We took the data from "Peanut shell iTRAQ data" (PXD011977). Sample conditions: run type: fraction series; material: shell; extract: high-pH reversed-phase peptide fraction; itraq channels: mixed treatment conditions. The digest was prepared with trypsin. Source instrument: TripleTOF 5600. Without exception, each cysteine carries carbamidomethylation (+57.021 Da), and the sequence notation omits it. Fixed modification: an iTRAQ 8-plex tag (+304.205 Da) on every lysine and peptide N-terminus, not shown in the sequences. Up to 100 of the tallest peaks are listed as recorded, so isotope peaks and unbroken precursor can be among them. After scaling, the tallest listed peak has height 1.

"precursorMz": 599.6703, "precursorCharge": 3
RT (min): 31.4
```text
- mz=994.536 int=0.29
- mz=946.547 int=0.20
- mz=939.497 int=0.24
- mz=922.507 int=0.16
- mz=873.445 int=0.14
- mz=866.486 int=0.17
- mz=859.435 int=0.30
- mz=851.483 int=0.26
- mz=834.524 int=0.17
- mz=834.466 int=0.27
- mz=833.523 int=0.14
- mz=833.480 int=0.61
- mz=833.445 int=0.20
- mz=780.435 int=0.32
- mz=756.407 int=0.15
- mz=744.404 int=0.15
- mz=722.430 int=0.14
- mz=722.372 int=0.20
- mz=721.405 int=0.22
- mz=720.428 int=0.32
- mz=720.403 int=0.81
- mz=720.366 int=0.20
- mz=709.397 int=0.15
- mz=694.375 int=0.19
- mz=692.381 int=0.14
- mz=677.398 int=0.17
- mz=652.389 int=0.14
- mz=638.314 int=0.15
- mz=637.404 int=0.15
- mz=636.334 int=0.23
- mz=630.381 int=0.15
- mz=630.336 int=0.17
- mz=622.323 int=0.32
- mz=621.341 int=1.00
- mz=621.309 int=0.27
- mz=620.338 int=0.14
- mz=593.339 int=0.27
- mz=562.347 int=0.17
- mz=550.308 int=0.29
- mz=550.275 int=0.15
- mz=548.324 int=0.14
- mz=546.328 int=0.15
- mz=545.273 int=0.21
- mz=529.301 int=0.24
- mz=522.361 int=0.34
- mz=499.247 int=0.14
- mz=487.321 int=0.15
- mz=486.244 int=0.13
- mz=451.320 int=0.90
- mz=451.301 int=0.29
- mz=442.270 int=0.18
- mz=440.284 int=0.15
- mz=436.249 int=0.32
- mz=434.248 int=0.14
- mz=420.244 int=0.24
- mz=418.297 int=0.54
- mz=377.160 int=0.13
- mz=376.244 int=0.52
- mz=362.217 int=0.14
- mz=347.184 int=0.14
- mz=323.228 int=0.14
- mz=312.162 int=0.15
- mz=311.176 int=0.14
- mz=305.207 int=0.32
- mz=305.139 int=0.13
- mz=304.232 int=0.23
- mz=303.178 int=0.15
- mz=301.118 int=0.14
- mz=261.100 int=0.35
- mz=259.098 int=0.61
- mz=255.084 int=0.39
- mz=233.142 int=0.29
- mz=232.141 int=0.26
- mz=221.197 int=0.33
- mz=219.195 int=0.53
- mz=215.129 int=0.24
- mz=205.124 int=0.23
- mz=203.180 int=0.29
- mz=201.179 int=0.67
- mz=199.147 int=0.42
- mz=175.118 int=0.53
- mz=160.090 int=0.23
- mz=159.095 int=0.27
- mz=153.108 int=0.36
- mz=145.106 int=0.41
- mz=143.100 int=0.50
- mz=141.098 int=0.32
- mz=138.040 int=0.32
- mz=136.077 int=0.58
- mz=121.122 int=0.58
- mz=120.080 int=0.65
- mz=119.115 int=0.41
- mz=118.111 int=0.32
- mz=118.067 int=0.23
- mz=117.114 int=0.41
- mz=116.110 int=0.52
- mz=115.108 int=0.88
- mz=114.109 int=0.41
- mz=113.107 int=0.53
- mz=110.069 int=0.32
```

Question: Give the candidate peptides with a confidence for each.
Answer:
1. MNAVLLAEEAK - 99%

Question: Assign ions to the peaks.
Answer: tag reporter 113.11, tag reporter 114.11, tag reporter 115.11, tag reporter 116.11, tag reporter 117.11, tag reporter 118.11, tag reporter 119.12, tag reporter 121.12, b1 436.25, y1 451.32, y2 522.36, b2 550.31, a3 593.34, b3 621.34, b4 720.40, b4 13C 721.41, y4 780.44, b5 833.48, y5-NH3 834.47, y5 851.48, b6 946.55

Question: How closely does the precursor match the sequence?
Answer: By calculation the m/z is 599.6849, which means an error of -24.3 ppm.

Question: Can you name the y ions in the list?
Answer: y1, y2, y4 and y5.